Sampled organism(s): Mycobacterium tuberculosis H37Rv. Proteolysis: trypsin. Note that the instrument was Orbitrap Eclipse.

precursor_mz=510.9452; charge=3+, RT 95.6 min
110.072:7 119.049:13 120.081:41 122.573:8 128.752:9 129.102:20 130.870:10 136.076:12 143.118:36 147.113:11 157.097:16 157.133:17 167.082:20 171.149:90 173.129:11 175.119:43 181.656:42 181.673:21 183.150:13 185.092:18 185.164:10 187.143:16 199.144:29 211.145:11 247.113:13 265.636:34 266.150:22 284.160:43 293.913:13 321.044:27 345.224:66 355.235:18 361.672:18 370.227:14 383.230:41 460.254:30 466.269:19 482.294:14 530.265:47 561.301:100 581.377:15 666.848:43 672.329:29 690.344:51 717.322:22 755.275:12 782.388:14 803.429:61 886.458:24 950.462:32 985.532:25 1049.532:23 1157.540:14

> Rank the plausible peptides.
VVPSVVM(ox)LETDLGR, probability 0.99

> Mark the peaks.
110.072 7 ?
119.049 13 ?
120.081 41 ?
122.573 8 ?
128.752 9 ?
129.102 20 ?
130.870 10 ?
136.076 12 ?
143.118 36 ?
147.113 11 ?
157.097 16 internal PS-CO
157.133 17 ?
167.082 20 internal PS-H2O
171.149 90 a2
173.129 11 ?
175.119 43 y1
181.656 42 ?
181.673 21 ?
183.150 13 ?
185.092 18 internal PS
185.164 10 ?
187.143 16 ?
199.144 29 b2
211.145 11 ?
247.113 13 internal VM(ox)
265.636 34 ?
266.150 22 internal VPS-H2O
284.160 43 internal VPS
293.913 13 ?
321.044 27 ?
345.224 66 y3
355.235 18 a4
361.672 18 ?
370.227 14 ?
383.230 41 b4
460.254 30 y4
466.269 19 ?
482.294 14 b5
530.265 47 internal PSVVM(ox)
561.301 100 y5
581.377 15 ?
666.848 43 y12^2
672.329 29 y6-H2O
690.344 51 y6
717.322 22 ?
755.275 12 ?
782.388 14 ?
803.429 61 y7
886.458 24 ?
950.462 32 y8
985.532 25 y9-CH4SO
1049.532 23 y9
1157.540 14 ?